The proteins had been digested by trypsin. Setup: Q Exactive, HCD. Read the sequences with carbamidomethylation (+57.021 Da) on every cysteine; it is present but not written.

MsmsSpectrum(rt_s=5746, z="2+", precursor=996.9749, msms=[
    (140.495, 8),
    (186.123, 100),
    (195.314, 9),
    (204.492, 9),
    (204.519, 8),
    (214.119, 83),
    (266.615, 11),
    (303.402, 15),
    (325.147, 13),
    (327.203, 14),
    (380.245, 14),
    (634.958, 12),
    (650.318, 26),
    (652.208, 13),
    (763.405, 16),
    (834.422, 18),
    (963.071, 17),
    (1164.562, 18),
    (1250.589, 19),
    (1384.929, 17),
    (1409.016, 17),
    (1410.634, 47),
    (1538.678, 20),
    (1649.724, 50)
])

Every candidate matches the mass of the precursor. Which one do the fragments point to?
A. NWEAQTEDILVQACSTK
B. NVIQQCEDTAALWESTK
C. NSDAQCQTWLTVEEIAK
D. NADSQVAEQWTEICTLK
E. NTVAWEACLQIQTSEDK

Choice B (NVIQQCEDTAALWESTK). Ion types: b and y; matched: 0 for A, 8 for B, 0 for C, 1 for D and 0 for E.

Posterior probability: 0.99
Annotated peaks:
ion	m/z
y5	650.318
y6	763.405
y7	834.422
y11	1250.589
y12	1410.634
y13	1538.678
b2	214.119
b3	327.203
y14-NH3	1649.724
a2	186.123